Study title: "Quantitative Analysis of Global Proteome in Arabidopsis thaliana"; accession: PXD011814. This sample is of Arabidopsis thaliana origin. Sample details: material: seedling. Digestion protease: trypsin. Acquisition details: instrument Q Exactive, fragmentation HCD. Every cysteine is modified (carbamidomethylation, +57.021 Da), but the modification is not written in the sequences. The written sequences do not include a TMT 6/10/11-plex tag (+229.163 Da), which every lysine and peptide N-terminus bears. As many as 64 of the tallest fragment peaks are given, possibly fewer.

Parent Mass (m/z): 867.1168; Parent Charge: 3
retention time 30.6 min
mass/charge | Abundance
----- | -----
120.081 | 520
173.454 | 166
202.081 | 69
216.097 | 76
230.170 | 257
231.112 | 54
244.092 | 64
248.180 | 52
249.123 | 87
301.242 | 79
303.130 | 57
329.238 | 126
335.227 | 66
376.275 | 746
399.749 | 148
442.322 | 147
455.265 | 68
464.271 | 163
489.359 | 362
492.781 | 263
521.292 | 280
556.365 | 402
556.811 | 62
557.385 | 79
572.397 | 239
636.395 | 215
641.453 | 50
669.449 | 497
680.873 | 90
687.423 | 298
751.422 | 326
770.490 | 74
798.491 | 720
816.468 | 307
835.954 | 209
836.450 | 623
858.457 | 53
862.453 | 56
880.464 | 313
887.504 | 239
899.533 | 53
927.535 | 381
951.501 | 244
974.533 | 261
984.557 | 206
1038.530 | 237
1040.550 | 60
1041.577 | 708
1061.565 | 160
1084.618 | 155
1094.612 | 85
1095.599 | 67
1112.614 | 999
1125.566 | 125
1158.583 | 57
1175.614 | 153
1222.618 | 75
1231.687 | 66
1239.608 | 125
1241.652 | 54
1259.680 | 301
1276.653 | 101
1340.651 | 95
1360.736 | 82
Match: VLNLEEGGAFTNSSAEDM[Oxidation]LK
Match confidence: confident, 99%
Next best: -
Precursor mass error: +1.3 ppm; Bonds covered: 19 of 19; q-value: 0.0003; Observed mass: 2598.329 Da; Order taken from the database: none
Labelled peaks: 376.275 = y1 +K | 489.359 = y2 +L | 636.395 = y3 +M[Oxidation] | 751.422 = y4 +D | 880.464 = y5 +E | 951.501 = y6 +A | 1038.530 = y7 +S | 1125.566 = y8 +S | 1239.608 = y9 +N | 1340.651 = y10 +T | 329.238 = b1 +V | 442.322 = b2 +L | 556.365 = b3 +N | 669.449 = b4 +L | 798.491 = b5 +E | 927.535 = b6 +E | 984.557 = b7 +G | 1041.577 = b8 +G | 1112.614 = b9 +A | 1259.680 = b10 +F | 1360.736 = b11 +T | 572.397 = y3-CH4SO | 687.423 = y4-CH4SO | 816.468 = y5-CH4SO | 862.453 = y5-H2O | 887.504 = y6-CH4SO | 974.533 = y7-CH4SO | 1061.565 = y8-CH4SO | 1175.614 = y9-CH4SO | 1276.653 = y10-CH4SO | 1094.612 = b9-H2O | 301.242 = a1 | 641.453 = a4 | 899.533 = a6 | 1084.618 = a9 | 1231.687 = a10 | 202.081 = int(NS) | 216.097 = int(TN) | 231.112 = int(FT-H2O) | 244.092 = int(EGG) | 249.123 = int(FT) | 303.130 = int(TNS) | 120.081 = immonium F | 230.170 = tag ion